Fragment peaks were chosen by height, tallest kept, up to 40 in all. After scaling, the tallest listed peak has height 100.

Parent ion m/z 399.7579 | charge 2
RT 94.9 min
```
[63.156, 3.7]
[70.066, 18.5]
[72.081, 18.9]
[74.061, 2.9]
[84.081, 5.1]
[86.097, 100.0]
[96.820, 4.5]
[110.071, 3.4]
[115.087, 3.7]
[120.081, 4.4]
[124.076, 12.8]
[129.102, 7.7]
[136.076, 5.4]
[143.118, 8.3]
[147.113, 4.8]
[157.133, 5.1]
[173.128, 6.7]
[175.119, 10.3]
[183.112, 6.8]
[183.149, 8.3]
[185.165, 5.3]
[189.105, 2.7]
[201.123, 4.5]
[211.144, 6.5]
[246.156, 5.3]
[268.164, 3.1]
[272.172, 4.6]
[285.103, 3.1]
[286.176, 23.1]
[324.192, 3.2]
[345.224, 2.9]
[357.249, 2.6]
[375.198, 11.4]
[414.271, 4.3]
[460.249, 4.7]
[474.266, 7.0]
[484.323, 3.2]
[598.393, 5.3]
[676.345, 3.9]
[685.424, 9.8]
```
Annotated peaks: 147.113 -> y1, 357.249 -> y3, 414.271 -> y4, 598.393 -> y6, 685.424 -> y7, 201.123 -> b2, 129.102 -> y1-H2O, 183.112 -> b2-H2O, 173.128 -> a2, 183.149 -> PL-CO internal, 211.144 -> PL internal, 268.164 -> LGP internal, 70.066 -> imm(P), 84.081 -> imm(K-NH3), 86.097 -> imm(L/I)
Ranked matches: {"ISALGPLK": "80%"}
Neutral mass: 797.501 Da

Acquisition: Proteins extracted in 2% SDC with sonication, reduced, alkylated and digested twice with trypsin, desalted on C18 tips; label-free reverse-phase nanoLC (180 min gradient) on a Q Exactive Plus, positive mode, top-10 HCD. Sample details: organism: Synechococcus; treatment: cyanophage infection. Cleaved with trypsin. The data were collected using HCD fragmentation.